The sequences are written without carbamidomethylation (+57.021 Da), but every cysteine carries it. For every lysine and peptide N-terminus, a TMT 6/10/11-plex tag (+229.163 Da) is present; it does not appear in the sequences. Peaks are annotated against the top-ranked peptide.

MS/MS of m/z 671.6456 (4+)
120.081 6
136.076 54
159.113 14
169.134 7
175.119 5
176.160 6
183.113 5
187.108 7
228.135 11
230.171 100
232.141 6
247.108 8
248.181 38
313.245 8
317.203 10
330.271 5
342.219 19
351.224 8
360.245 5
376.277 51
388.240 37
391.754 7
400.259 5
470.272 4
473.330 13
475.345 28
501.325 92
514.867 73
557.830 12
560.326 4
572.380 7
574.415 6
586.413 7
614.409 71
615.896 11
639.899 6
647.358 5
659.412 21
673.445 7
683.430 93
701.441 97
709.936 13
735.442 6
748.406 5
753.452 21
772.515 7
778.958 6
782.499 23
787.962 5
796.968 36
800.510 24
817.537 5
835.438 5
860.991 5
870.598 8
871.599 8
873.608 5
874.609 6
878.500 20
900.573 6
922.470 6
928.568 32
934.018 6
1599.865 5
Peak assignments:
376.28  y1
475.35  y2
574.42  y3
514.87  y5^2
572.38  y6^2
615.90  y7^2
659.41  y8^2
709.94  y9^2
753.45  y10^2
796.97  y11^2
878.50  y12^2
317.20  b1
388.24  b2
501.33  b3
614.41  b4
701.44  b5
800.51  b6
928.57  b7
787.96  y11-H2O^2
934.02  y13-NH3^2
683.43  b5-H2O
782.50  b6-H2O
360.25  a2
473.33  a3
586.41  a4
673.45  a5
772.52  a6
900.57  a7
159.11  SV-CO internal
187.11  SV internal
228.14  VQ internal
560.33  SDK internal
647.36  SSDK internal
136.08  imm(Y)
230.17  tag ion
Call: SALLSVQYSSTSSDKPVVK - near certain, 99%
Mods: only the fixed ones
Elemental formula: C111[13C]12H206N25[15N]3O37
Calculated mass: 2682.5412 Da
Explained intensity: 82%
Bonds covered: 17 of 18
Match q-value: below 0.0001
Species: Mus musculus

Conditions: The origin of the sample is Mus musculus. Sample details: material: spinal cord, Triton X-100 insoluble fraction; extract: 0.5% Triton X-100 insoluble fraction. The digestion used trypsin. Measured on Orbitrap Fusion Lumos.